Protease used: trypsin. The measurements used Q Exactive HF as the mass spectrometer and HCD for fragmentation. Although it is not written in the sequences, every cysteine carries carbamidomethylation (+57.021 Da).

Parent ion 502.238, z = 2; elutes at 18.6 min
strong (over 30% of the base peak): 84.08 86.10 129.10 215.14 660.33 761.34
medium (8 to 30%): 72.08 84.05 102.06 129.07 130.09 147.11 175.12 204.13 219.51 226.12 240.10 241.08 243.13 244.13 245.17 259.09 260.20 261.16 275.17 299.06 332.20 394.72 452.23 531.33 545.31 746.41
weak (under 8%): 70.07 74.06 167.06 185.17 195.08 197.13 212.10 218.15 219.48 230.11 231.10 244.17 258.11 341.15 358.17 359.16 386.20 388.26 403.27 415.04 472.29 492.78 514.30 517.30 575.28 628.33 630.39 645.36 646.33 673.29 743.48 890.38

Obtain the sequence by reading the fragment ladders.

Precursor at m/z 502.238 and 2+, hence neutral mass 1002.461 Da.

y ladder, read from the C-terminal end, beginning with water plus a proton (19.018):
y1 147.11: +128.09 = K
y2 204.13: +57.02 = G
y3 261.16: +57.03 = G
y4 332.20: +71.04 = A
y6 575.28: +243.08 = tentatively D + Q, or E + N, order unknown
y 761.34: +186.06 = tentatively W, or A + D, or E + G, order unknown
y 890.38: +129.04 = E
From the end of the y ladder to the whole peptide (MH+): 113.09 = L/I

In the b series, reading runs from the N-terminus and begins at a proton (1.007):
b2 243.13: +242.12 = tentatively E + L/I, or K + N, order unknown
b3 358.17: +115.04 = D

The complement of y 575.28 lies 71.03 from b 358.17: A

These singly charged ions give only part of the sequence: LEDA[243.08]AGGK. L = Leu or Ile.

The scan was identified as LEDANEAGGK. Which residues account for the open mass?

243.08 = NE (calculated 243.086)
Peptide mass: 1002.462 Da (calculated).

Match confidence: 99%
Assigned peaks: imm. E-H2O = 84.05 | imm. K-NH3 = 84.08 | imm. L/I = 86.10 | imm. E = 102.06 | y1-H2O = 129.10 | y1-NH3 = 130.09 | y1 = 147.11 | y2 = 204.13 | a2 = 215.14 | int. EAG-H2O = 240.10 | b2 = 243.13 | y3-NH3 = 244.13 | int. EAG = 258.11 | y3 = 261.16 | y4 = 332.20 | b3 = 358.17 | y6 = 575.28 | y8 = 761.34 | y9 = 890.38